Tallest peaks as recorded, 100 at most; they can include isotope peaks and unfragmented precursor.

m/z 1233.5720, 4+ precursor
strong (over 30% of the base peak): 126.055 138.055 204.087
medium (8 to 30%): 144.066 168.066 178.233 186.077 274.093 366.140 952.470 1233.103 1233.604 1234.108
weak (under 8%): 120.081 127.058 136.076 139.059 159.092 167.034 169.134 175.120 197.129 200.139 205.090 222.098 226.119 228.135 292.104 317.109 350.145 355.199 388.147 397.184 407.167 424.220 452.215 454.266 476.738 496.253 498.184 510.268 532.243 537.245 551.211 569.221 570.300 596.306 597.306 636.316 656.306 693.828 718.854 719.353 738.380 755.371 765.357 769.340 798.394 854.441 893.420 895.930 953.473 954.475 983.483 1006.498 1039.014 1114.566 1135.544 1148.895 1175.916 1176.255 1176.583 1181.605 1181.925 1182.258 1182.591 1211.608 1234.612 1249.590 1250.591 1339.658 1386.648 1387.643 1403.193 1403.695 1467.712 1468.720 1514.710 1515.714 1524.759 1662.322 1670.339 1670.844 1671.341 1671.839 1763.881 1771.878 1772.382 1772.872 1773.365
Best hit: VPNNALEGLEN[Glycan:HexNAc4Hex3NeuAc1]LTALYLQHNEIQEVGSSMR via the M+2 peak
Confidence: strong
Modified residues: an N-glycan of composition HexNAc4Hex3NeuAc1 on N11
Chemical formula: C204H330N46O92S
Backbone bonds with an ion: 15 of 29
Species: Homo sapiens
Order not fixed by the main ion series: V1-P2, N3-A5, L6-E7, G8-A14, Y16-L17, G26-M29
Annotation: 175.12 is y1, 537.25 is y5, 636.32 is y6, 765.36 is y7, 893.42 is y8, 1006.50 is y9, 1135.54 is y10, 1249.59 is y11, 1386.65 is y12, 693.83 is y12^2, 1514.71 is y13, 895.93 is y15^2, 952.47 is y16^2, 197.13 is b2, 496.25 is b5, 738.38 is b7, 169.13 is a2, 138.06 is ox HexNAc fragment, 144.07 is ox HexNAc fragment, 168.07 is ox HexNAc-2H2O, 186.08 is ox HexNAc-H2O, 204.09 is ox HexNAc, 274.09 is ox NeuAc-H2O, 292.10 is ox NeuAc, 366.14 is ox HexHexNAc, 1670.34 is Y0^2, 1771.88 is Y1^2, 200.14 is internal NL-CO, 228.14 is internal NL, 397.18 is internal PNNA, 510.27 is internal PNNAL, 136.08 is immonium Y, 139.06 is ox HexNAc fragment 13C, 205.09 is ox HexNAc 13C, 1250.59 is y11 13C, 1387.64 is y12 13C, 1515.71 is y13 13C, 1670.84 is Y0^2 13C, 1671.34 is Y0^2 13C2, 1671.84 is Y0^2 13C3, 1772.38 is Y1^2 13C, 1772.87 is Y1^2 13C2, 1773.37 is Y1^2 13C3

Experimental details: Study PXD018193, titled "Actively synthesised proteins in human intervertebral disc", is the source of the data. The analysed material came from Homo sapiens. The sample: material: annulus fibrosus; clinical group: adolescent idiopathic scoliosis (young, non-degenerated); treatment: ex vivo explant culture with heavy arginine and lysine in hypoxia (1% oxygen); time: 7 days; medium: arginine- and lysine-free alpha-MEM with 10% dialysed FBS, Arg6 and Lys4. Digest: trypsin. Recorded with HCD fragmentation (instrument: Orbitrap Fusion Lumos).